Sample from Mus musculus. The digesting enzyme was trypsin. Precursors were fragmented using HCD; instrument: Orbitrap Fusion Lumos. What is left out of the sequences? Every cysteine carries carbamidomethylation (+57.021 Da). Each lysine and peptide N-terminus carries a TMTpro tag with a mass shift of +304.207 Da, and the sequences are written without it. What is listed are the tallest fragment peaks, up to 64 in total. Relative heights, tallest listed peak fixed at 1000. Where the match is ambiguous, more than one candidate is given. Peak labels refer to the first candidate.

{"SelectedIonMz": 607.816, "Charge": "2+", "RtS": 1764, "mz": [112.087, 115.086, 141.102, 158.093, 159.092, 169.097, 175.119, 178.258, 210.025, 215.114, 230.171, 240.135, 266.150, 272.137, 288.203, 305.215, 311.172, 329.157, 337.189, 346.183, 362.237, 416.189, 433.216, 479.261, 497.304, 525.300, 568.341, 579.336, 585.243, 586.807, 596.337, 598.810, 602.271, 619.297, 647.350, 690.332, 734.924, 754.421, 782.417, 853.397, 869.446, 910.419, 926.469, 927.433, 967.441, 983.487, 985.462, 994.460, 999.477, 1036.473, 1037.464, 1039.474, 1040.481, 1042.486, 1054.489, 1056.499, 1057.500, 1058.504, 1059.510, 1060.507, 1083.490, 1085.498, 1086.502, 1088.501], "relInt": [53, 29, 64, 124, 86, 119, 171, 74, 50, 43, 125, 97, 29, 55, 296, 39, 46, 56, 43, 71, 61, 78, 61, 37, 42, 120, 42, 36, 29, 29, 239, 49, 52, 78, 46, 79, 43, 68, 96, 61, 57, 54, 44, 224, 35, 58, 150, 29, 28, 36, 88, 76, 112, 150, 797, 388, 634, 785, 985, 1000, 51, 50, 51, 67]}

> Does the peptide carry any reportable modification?
No.

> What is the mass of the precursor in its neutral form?
It is 1213.617 Da, since (m/z − 1.00728) × 2 gives that value.

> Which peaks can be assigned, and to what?
112.087 → imm R-NH3
158.093 → y1-NH3
159.092 → imm W
175.119 → y1
215.114 → y2-NH3
272.137 → y3-NH3
305.215 → cleaved tag
329.157 → y4-NH3
346.183 → y4
362.237 → b1
416.189 → y5-NH3
433.216 → y5
497.304 → a2
525.300 → b2
568.341 → a3
596.337 → b3
598.810 → precursor-H2O^2
602.271 → y6-NH3
619.297 → y6
690.332 → y7
754.421 → a4
782.417 → b4
853.397 → y8
869.446 → b5
926.469 → b6
983.487 → b7

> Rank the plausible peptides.
  GYAWSGGGR (firm, 99%)